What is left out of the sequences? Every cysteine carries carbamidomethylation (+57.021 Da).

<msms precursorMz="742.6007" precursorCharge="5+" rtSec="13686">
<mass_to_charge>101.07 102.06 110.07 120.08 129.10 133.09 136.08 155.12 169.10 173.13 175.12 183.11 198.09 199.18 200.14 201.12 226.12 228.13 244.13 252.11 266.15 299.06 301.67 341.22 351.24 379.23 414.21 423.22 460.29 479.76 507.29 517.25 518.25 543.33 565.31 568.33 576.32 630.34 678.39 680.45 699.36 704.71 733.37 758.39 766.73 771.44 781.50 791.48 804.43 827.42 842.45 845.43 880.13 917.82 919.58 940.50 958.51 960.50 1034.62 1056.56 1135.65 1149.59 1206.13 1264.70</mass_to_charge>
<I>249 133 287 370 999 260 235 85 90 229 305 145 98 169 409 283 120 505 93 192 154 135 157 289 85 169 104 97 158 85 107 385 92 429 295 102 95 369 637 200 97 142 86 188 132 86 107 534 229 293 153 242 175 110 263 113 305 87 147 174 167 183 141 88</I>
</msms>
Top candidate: GGHPPAIQSLINLLADNRYLTAEETDKIINYLR, 0.99
Modifications: none; Error: +1.0 ppm; Bonds covered: 17 of 32; Protein: Nuclear receptor coactivator 5 (NCOA5, Q9HCD5); Species: Homo sapiens; Neutral mass: 3707.967 Da
Peak annotations:
- y5, 678.39
- y6, 791.48
- internal IN, 228.13
- internal IN-CO, 200.14
- b6, 517.25
- b7, 630.34
- b10, 958.51
- y1, 175.12
- y4, 565.31
- b9-H2O, 827.42
- internal LIN, 341.22
- imm(H), 110.07
- internal SL, 201.12
- y7, 919.58
- imm(Q), 101.07
- b9, 845.43
- imm(Y), 136.08
- internal SL-CO, 173.13
- y20³⁺, 804.43
- b3, 252.11
- b8, 758.39
- y19²⁺, 1149.59
- y22³⁺, 880.13
- y17²⁺, 1056.56
- internal PPAI, 379.23
- y9, 1135.65
- y7²⁺, 460.29
- internal PPA, 266.15
- internal SL-H2O, 183.11
- y17³⁺, 704.71
- y20²⁺, 1206.13
- imm(E), 102.06
- y19³⁺, 766.73
- b10-H2O, 940.50
- y23³⁺, 917.82
- internal PPAIQ, 507.29
- b9-H2O²⁺, 414.21
- y9²⁺, 568.33
- b9²⁺, 423.22
- internal DK, 244.13
- internal PA, 169.10
- y10, 1264.70
- b10²⁺, 479.76

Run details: The sample originates from Homo sapiens. Experimental condition: material: peripheral blood mononuclear cells; treatment: inflammatory stimulation; extract: nuclear proteins; method: Q Exactive LC-MS/MS. Digestion was done with trypsin. These are HCD spectra.